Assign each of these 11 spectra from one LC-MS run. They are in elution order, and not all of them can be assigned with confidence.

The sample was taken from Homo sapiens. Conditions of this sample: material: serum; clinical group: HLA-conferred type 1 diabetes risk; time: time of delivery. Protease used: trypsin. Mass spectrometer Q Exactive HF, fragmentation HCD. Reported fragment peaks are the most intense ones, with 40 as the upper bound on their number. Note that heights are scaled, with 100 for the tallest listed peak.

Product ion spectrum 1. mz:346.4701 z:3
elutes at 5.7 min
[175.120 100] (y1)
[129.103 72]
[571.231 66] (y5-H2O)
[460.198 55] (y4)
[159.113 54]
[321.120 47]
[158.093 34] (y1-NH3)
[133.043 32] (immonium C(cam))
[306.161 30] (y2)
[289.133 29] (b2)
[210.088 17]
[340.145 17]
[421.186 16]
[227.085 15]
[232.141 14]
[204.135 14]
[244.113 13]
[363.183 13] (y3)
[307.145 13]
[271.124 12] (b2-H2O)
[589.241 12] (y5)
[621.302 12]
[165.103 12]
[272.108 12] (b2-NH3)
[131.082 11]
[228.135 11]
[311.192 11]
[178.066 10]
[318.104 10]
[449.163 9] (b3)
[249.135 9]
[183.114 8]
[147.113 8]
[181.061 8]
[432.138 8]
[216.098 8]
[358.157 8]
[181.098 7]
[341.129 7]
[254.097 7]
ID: KC(cam)C(cam)ED(-h2o)GMR
Est. probability: 90%
PTMs: carbamidomethylation on C2, carbamidomethylation on C3 and dehydration on D5
Formula: C38H64N14O14S3
Intensity explained: 48%

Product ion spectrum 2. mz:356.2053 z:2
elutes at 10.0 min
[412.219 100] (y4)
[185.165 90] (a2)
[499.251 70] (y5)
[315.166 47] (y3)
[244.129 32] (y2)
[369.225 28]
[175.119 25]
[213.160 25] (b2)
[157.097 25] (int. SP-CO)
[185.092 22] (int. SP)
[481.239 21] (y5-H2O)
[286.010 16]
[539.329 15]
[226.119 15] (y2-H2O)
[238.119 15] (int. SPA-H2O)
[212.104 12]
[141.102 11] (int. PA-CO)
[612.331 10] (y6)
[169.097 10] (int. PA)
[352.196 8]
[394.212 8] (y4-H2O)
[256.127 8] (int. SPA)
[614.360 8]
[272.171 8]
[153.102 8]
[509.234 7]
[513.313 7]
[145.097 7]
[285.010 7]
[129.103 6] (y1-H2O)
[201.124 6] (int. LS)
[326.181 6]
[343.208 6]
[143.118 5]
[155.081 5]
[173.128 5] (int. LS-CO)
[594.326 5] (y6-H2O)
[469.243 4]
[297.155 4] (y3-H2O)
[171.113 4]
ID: VLSPAD(-h2o)K
Est. probability: 85%
PTMs: dehydration on D6
Formula: C32H54N8O10
Intensity explained: 74%
Taxon: Homo sapiens

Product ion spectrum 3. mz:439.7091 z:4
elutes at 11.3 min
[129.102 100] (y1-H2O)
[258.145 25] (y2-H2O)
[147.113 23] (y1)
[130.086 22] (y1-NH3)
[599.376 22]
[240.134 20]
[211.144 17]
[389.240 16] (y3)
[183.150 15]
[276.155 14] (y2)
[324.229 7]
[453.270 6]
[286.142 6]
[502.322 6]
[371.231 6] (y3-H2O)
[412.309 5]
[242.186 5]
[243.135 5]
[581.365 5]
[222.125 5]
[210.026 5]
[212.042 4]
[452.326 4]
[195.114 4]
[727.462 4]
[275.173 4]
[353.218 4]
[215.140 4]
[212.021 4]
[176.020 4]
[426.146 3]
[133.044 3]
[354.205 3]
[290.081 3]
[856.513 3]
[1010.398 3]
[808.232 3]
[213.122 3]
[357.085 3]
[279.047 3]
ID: SEAKEQSNDDYVLEK via the M+1 peak
Est. probability: 35%

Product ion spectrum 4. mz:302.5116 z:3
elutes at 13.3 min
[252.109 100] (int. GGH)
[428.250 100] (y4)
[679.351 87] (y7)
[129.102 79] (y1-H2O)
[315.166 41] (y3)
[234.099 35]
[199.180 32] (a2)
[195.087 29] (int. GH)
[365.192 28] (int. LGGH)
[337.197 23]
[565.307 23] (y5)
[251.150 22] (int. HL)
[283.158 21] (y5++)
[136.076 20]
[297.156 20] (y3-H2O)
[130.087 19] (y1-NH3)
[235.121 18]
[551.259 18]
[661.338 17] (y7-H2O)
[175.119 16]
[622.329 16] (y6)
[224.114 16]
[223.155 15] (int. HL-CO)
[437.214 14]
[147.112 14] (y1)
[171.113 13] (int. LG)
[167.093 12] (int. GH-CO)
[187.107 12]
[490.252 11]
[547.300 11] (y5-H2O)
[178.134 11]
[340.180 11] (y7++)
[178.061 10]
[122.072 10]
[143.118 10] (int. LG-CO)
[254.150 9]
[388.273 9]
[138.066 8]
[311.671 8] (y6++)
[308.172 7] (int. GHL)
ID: ILGGHLD(-h2o)AK
Est. probability: 90%
PTMs: dehydration on D7
Formula: C41H68N12O11
Intensity explained: 75%

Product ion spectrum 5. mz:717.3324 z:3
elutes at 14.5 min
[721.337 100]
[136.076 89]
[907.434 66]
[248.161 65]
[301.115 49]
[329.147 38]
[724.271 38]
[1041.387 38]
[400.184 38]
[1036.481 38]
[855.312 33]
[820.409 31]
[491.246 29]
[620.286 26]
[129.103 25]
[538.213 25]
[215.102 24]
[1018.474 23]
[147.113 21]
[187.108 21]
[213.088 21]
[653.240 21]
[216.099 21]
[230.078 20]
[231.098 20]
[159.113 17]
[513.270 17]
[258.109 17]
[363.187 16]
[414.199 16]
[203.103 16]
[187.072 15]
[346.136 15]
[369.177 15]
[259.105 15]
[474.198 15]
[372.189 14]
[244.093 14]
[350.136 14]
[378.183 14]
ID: no peptide assigned

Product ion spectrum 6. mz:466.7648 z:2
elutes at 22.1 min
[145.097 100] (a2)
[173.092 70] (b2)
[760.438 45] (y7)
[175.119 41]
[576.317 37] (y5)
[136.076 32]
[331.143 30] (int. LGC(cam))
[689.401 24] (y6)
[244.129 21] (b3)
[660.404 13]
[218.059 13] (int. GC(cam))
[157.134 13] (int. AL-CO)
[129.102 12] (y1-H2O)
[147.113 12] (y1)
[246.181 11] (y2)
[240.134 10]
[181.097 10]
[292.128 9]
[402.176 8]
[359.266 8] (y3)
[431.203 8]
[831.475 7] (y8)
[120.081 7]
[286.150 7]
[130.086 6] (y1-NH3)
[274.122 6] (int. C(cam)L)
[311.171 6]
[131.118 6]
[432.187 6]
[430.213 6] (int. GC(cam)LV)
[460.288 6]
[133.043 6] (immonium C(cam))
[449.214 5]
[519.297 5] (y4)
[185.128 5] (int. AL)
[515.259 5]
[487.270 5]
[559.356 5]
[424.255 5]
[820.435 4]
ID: TAALGC(cam)LVK
Est. probability: 99%
PTMs: carbamidomethylation on C6
Formula: C40H73N11O12S
Intensity explained: 69%

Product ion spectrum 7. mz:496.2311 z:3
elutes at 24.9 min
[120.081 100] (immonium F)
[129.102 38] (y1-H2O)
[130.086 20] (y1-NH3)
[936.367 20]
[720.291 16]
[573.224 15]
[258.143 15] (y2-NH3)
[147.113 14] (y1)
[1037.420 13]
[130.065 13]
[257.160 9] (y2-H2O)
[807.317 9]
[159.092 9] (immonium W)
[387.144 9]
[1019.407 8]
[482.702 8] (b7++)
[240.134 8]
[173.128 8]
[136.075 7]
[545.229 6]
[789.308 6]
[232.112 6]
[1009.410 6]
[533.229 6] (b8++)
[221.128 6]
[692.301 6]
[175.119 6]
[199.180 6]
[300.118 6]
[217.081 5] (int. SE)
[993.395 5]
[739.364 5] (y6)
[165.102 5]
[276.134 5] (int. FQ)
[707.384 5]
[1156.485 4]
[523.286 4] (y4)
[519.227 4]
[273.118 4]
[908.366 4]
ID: M(ox)RE(-h2o)WFSETFQK
Est. probability: 25%
Other candidates: MRE(-h2o)W(ox)FSETFQK (15%)
The fragments leave the site open.

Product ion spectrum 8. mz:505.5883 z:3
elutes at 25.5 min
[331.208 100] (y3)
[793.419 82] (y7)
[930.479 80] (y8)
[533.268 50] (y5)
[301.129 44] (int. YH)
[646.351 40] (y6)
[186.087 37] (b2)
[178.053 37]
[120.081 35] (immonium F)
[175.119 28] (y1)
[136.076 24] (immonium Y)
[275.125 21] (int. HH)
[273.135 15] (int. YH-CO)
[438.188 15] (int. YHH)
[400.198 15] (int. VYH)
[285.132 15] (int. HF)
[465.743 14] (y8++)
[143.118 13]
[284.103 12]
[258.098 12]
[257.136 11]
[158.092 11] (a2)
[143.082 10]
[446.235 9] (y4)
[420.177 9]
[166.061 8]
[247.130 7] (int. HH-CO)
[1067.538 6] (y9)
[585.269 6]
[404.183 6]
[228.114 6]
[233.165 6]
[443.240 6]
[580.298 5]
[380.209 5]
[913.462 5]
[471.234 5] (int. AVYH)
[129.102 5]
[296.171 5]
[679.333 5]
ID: (carb)-AAVYHHFISDGVR
Est. probability: 85%
PTMs: carbamylation on the N-terminus
Formula: C68H99N21O19
Intensity explained: 79%
Taxon: Homo sapiens

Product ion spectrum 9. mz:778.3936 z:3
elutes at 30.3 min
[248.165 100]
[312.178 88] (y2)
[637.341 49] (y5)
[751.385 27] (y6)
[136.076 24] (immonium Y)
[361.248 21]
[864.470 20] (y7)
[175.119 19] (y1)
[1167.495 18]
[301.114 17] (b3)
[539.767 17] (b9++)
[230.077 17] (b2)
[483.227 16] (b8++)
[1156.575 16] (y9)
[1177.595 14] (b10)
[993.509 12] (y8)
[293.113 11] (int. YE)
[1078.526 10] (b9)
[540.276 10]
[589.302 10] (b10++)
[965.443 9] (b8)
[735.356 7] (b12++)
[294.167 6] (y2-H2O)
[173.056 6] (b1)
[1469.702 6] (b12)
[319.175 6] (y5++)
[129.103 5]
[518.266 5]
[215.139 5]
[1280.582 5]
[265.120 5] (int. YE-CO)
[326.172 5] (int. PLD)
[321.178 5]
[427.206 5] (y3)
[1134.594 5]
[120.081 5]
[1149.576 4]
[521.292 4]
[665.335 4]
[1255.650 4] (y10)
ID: (carb)-EGAIHREELVYELNPLDHR
Est. probability: 90%
PTMs: carbamylation on the N-terminus
Formula: C101H157N31O33
Intensity explained: 68%

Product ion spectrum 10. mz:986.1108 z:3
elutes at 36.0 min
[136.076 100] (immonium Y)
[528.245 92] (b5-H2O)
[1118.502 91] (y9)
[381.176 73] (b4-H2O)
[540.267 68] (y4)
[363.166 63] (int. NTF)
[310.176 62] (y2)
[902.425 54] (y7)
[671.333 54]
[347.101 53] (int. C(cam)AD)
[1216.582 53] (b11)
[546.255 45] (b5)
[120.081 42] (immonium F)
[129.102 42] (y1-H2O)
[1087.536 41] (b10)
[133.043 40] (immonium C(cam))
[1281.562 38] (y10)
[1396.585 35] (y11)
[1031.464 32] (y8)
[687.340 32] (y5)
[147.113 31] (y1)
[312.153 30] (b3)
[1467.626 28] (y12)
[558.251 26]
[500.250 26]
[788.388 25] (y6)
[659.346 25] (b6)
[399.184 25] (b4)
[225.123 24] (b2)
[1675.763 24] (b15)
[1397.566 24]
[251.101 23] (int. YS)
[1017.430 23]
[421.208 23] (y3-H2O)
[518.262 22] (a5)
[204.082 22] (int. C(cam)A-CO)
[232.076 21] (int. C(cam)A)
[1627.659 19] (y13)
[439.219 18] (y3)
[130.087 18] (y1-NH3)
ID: (pyro)-ELSSFIDKGQELC(cam)ADYSENTFTEYK
Est. probability: 75%

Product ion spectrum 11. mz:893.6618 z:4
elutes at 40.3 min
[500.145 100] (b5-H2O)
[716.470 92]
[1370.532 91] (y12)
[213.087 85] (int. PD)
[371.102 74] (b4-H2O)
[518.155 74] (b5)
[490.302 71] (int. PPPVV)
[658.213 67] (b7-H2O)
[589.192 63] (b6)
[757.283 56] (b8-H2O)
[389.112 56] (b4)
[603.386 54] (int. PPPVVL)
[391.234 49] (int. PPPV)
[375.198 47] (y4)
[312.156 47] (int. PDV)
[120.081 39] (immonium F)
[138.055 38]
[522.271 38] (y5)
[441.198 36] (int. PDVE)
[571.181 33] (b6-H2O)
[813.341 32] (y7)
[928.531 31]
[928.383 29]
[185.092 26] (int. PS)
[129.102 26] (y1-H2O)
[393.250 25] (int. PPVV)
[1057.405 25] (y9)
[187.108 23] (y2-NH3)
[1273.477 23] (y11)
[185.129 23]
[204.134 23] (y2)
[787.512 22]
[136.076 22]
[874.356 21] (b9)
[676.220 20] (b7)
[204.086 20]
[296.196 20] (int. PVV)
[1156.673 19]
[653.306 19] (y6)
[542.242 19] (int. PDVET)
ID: C(pyrocam)SGTEASVVAPPPVVLLPDVETPSEEDC(cam)MFGNGK
Est. probability: 35%